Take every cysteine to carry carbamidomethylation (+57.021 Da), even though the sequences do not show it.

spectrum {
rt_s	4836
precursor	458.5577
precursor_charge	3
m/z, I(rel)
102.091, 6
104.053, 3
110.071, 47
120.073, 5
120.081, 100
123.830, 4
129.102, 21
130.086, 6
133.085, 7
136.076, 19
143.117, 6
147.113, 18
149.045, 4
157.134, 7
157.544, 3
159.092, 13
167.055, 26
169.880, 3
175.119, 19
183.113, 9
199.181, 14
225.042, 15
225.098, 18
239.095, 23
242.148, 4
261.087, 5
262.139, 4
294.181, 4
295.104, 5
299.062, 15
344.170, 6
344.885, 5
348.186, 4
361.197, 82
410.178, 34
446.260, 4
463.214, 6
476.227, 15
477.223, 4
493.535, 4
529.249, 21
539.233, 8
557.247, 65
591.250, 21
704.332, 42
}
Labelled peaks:
y1: 175.119
y2: 361.197
y3: 476.227
y4: 591.250
y5: 704.332
b2: 225.098
b4: 410.178
b5: 557.247
y2-17: 344.170
b5-18: 539.233
a5: 529.249
H immonium: 110.071
F immonium: 120.081
W immonium: 159.092
Shortlist:
1. HSANFIIDDWR (secure, 99%)
Modifications: none | Molecular formula: C62H88N18O18 | Explained intensity: 65% | Bonds covered: 8 of 10 | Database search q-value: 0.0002 | Observed mass: 1372.651 Da | Order not shown by the fragments: H1-S2, A3-N4

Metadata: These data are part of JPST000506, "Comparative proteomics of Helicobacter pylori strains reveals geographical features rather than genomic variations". Recorded for this sample: organism: Helicobacter pylori. The digesting enzyme was trypsin.